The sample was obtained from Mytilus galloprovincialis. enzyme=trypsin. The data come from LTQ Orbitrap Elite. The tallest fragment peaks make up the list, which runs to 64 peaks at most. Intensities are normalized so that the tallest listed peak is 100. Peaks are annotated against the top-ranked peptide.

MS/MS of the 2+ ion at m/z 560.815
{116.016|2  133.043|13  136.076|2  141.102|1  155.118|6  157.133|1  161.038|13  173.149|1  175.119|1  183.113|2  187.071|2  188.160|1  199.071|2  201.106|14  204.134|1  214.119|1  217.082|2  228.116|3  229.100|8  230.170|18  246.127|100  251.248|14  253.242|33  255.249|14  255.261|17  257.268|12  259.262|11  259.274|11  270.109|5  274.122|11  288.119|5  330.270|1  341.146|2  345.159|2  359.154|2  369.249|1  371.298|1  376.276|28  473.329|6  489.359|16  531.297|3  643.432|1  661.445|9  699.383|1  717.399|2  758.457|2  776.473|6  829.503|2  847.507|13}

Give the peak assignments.
a1 at 133.043, int(AD) at 187.071, int(DT-H2O) at 199.071, int(DT) at 217.082, intact tag at 230.170, a2 at 246.127, int(ADT-H2O) at 270.109, b2 at 274.122, int(ADT) at 288.119, b3 at 345.159, int(ADTA) at 359.154, y1 at 376.276, y2 at 489.359, y4-H2O at 643.432, y4 at 661.445, y5-H2O at 758.457, y5 at 776.473, y6-H2O at 829.503, y6 at 847.507

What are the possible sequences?
C[+57.0215]IADTAIK[+229.1629], 0.99

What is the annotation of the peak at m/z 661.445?
Peak at m/z 661.445, assigned y4: the last 4 residues (TAIK), charge 1+.

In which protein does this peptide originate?
MICOS complex subunit MIC10 (MGAL_10B090154, A0A8B6F700), residues 36 to 43; number of other genes with the same peptide: 1.